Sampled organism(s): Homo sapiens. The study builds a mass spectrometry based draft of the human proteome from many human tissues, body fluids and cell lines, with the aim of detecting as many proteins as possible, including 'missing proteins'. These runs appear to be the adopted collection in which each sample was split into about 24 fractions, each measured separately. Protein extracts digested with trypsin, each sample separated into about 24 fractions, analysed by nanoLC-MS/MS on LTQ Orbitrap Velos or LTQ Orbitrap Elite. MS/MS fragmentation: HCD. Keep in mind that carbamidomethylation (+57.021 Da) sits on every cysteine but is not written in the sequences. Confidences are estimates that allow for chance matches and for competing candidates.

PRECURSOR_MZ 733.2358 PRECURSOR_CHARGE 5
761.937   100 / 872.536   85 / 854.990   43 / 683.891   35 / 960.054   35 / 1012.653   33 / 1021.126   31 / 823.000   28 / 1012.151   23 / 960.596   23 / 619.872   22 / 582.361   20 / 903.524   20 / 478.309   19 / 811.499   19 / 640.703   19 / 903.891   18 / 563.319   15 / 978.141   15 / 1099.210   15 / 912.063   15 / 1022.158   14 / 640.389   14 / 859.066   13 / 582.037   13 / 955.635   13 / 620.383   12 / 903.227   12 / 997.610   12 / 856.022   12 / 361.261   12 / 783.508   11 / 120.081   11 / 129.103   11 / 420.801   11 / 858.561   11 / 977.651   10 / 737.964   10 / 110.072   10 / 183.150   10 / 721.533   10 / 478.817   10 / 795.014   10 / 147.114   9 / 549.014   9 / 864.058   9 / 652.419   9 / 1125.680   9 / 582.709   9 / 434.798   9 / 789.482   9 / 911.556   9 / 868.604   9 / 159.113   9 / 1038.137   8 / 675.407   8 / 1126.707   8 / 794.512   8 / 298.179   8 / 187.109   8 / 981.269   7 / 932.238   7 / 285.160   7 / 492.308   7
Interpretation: KPRLLLFSPSVVHLGVPLSVGVQLQDVPRGQVVK (0.90)
Modifications: none
Calculated mass: 3661.1559 Da
Precursor mass error: -3.6 ppm
Matched intensity: 51%
Precursor neutral mass: 3661.143 Da
Stretches of unproven order: K1-L6, P9-H13, L14-G15, P17-L18, G21-V22, Q25-V33
Marked peaks:
147.114: y1
563.319: y10(2+)
619.872: y11(2+)
683.891: y12(2+)
761.937: y14(2+)
854.990: y16(2+)
960.054: y18(2+)
361.261: b6(2+)
434.798: b7(2+)
478.309: b8(2+)
492.308: b13(3+)
823.000: b15(2+)
872.536: b16(2+)
582.037: b16(3+)
1021.126: b19(2+)
129.103: y1-18
912.063: b17-18(2+)
159.113: int SV-28
187.109: int SV
298.179: int PLS
110.072: Imm-H
120.081: Imm-F